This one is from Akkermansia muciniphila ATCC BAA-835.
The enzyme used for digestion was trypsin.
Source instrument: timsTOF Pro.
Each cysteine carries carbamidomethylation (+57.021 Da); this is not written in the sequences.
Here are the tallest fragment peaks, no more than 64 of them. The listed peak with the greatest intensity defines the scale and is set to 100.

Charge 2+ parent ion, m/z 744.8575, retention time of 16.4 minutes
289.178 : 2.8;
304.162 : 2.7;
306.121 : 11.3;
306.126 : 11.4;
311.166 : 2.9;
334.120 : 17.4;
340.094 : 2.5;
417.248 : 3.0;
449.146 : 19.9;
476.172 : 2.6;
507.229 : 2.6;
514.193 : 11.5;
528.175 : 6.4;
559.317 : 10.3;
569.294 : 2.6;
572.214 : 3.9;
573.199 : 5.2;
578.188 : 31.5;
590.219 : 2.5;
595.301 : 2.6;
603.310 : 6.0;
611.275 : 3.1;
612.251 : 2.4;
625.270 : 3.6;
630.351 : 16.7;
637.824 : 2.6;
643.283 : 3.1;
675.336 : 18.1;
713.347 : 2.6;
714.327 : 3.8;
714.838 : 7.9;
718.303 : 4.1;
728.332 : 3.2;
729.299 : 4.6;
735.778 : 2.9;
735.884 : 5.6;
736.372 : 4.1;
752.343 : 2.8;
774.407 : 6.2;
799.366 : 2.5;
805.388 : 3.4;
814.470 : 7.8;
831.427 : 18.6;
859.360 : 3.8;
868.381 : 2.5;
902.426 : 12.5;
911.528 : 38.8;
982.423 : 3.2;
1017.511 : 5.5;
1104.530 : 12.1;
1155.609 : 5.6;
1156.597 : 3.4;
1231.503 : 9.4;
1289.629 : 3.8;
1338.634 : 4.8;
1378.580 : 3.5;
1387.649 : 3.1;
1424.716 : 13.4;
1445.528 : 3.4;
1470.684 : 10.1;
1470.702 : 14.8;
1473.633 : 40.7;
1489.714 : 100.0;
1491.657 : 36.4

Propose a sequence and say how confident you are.
M(ox)WDEPALAAAQAAK
Assignment confidence: 0.99

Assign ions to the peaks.
| m/z | ion |
|---|---|
| 417.248 | y4 |
| 559.317 | y6 |
| 630.351 | y7 |
| 814.470 | y9 |
| 911.528 | y10 |
| 334.120 | b2 |
| 449.146 | b3 |
| 578.188 | b4 |
| 859.360 | b7 |
| 569.294 | y12-H2O++ |
| 514.193 | b4-CH4SO |
| 306.126 | a2 |

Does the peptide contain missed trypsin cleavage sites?
There are none.

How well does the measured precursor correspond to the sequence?
m/z (calc) = 744.8612; error = -5.0 ppm.

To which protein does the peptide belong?
Aspartyl/glutamyl-tRNA(Asn/Gln) amidotransferase subunit B (gatB, B2UMA7), residues 406 to 419.

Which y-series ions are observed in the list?
y4, y6, y7, y9 and y10.